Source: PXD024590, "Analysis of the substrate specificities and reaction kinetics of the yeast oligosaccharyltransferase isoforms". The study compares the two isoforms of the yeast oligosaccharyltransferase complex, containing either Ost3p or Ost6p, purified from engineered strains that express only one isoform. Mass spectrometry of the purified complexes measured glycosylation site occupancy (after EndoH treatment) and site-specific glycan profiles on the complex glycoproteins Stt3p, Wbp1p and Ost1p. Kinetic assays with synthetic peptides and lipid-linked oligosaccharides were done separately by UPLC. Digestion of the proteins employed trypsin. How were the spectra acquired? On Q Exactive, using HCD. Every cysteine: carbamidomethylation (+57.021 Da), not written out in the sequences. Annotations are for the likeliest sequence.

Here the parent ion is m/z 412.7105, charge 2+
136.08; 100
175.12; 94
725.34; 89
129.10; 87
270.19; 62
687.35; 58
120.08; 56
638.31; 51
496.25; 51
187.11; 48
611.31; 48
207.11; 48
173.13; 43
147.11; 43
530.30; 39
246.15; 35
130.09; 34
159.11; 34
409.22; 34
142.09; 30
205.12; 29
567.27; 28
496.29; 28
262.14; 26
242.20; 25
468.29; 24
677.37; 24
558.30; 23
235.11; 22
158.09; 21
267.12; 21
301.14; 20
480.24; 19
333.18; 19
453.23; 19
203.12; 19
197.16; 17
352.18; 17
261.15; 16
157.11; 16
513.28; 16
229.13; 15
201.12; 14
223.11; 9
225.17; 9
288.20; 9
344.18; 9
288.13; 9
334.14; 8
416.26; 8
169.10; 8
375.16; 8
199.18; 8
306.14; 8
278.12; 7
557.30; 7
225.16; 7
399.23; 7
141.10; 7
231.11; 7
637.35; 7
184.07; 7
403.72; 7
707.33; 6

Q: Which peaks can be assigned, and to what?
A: 147.11 [y1]; 262.14 [y2]; 333.18 [y3]; 480.24 [y4]; 567.27 [y5]; 638.31 [y6]; 725.34 [y7]; 187.11 [b2]; 129.10 [y1-H2O]; 130.09 [y1-NH3]; 707.33 [y7-H2O]; 169.10 [b2-H2O]; 159.11 [a2]; 288.13 [int. ASF-H2O]; 306.14 [int. ASF]; 334.14 [int. FAD]; 120.08 [immonium F]

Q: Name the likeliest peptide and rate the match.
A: VSASFADK
Posterior probability: 0.99
Also possible: none

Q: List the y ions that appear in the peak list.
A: y1, y2, y3, y4, y5, y6 and y7.

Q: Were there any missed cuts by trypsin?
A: Count: 0.

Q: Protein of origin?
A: Inner nuclear membrane protein SRC1 (SRC1, Q03707), residues 298 to 305.